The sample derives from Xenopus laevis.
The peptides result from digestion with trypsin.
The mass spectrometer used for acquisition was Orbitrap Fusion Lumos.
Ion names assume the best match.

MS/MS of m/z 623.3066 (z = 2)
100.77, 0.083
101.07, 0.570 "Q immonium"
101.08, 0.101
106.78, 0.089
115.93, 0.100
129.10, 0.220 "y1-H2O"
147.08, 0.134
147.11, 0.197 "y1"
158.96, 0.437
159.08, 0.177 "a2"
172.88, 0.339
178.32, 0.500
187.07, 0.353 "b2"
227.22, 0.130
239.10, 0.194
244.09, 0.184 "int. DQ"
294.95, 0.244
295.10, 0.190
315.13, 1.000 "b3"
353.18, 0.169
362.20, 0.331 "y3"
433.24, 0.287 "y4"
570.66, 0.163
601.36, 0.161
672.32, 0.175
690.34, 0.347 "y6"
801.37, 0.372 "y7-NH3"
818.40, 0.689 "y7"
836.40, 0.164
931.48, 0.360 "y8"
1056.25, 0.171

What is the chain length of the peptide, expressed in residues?
The peptide has 11 residues.

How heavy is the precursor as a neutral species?
The m/z less the proton mass (1.00728), all multiplied by 2, is 1244.599 Da.

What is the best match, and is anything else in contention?
1) ADQLQEQASQK | 99%

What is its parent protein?
Nucleoprotein TPR (tpr, Q5EE04), residues 1136 to 1146 (shared; other genes: 2).

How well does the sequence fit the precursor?
From the calculated m/z, 623.3071, an error of -0.8 ppm follows.

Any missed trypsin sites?
Zero missed sites.